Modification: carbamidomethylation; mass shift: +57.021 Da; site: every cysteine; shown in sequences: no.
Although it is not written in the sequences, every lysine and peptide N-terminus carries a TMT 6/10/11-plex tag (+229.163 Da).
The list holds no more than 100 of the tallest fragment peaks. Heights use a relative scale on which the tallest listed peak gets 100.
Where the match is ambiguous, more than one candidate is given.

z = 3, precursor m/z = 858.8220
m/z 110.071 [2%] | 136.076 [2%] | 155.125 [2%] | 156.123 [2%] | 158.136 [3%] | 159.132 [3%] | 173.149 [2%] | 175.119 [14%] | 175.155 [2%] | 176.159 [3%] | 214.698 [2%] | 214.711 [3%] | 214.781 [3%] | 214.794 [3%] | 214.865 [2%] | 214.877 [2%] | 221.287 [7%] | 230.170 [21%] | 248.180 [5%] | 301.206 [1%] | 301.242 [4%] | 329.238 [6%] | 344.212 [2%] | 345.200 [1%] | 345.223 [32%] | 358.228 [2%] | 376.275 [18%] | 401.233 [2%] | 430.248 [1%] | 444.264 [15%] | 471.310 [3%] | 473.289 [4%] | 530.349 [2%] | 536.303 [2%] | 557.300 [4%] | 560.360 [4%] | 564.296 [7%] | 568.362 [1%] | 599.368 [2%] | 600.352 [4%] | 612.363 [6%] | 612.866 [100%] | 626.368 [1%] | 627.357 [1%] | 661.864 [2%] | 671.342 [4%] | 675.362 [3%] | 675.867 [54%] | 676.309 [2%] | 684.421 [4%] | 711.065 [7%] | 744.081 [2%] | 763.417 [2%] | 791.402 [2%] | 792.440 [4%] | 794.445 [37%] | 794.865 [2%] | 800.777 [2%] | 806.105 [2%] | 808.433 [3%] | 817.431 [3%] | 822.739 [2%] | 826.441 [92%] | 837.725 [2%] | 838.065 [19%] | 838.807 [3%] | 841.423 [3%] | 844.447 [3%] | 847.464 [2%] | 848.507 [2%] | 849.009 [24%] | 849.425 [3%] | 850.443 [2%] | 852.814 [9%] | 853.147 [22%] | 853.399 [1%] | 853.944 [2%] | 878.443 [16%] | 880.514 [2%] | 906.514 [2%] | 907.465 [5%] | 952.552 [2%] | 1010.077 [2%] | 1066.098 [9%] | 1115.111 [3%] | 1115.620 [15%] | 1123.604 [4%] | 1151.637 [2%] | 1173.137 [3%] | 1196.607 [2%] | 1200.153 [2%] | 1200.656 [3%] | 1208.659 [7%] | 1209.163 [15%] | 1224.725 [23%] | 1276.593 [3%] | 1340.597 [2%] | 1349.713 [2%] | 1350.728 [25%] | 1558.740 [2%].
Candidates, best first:
- VDGVYDKDPVKNPDAVR, very high
Modifications: only the fixed ones | Molecular formula: C106[13C]12H191N26[15N]3O34 | Monoisotopic mass: 2573.4422 Da | Precursor error: +0.8 ppm | Share of listed intensity explained: 54% | Bonds covered: 10 of 16 | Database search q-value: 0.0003 | From protein: Uridylate kinase (pyrH, A0ABX6NEZ3) | Organism: Oceanidesulfovibrio marinus
Peak assignments:
y9++ 612.866
b8++ 675.867
y3 345.223
b8 1350.728
y11++ 849.009
y9 1224.725
p-NH3+++ 853.147
intact tag 230.170
b6 878.443
b2 444.264
b14++ 1115.620
y1 175.119
p-H2O+++ 852.814
y15++ 1066.098
y15+++ 711.065
b1 329.238
y16++ 1123.604
a1 301.242
a3 473.289
y6 671.342
y5 557.300
b4 600.352
a6 850.443
b5 763.417
y12++ 906.514
b11++ 952.552
y10-NH3++ 661.864
imm Y 136.076

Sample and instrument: Sample from Oceanidesulfovibrio marinus. The enzyme used for digestion was trypsin. Note that the data were acquired on Q Exactive Plus with HCD fragmentation.